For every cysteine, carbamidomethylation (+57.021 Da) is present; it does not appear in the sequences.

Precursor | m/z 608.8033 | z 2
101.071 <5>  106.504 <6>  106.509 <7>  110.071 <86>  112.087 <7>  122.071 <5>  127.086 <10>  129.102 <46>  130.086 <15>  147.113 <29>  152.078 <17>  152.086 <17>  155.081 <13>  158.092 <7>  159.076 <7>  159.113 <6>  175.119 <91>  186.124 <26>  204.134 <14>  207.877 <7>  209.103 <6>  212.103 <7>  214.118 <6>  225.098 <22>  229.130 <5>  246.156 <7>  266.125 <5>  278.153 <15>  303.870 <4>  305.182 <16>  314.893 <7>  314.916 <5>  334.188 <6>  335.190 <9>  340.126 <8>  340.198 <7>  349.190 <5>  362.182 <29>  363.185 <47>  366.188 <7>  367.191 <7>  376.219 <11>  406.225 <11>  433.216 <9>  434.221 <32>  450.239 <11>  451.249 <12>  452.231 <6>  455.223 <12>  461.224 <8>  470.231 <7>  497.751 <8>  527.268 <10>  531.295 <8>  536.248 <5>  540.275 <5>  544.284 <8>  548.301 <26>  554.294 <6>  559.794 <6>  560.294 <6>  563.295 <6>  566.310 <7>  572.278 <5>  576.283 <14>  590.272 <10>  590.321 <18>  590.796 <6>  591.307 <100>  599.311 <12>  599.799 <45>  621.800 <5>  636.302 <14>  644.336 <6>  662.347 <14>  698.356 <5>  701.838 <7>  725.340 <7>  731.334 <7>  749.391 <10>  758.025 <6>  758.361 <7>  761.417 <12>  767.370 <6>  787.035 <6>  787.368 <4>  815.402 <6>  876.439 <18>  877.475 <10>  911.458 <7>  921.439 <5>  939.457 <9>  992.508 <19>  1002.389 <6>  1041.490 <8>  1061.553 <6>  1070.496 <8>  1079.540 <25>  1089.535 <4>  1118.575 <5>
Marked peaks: 110.071 H immonium, 129.102 y1-18, 130.086 y1-17, 147.113 y1, 225.098 b2, 278.153 y2, 340.126 b3, 349.190 y3, 366.188 y7-18^2, 433.216 y4-17, 450.239 y4, 461.224 b9-18^2, 470.231 b9^2, 540.275 y10^2, 563.295 b5-18, 599.799 precursor-18^2, 636.302 y6, 749.391 y7, 767.370 b7, 877.475 y8, 911.458 a9, 921.439 b9-18, 939.457 b9, 992.508 y9, 1070.496 b10, 1079.540 y10
Match: HSDKIGETAMK
Probability: 99%
Chemical formula: C50H85N15O18S | Monoisotopic mass: 1215.5918 Da | Cleavages seen: 9 of 10 | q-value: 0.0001 | Measured neutral mass: 1215.592 Da | Residues whose order the peaks leave open: G6-E7

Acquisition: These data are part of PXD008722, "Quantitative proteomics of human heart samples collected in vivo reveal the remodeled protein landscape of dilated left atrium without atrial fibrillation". Sample: Homo sapiens. Experimental condition: material: right atrium biopsy; clinical group: mitral valve regurgitation; fraction: 2. Enzyme: trypsin. Recorded with HCD fragmentation (instrument: Q Exactive).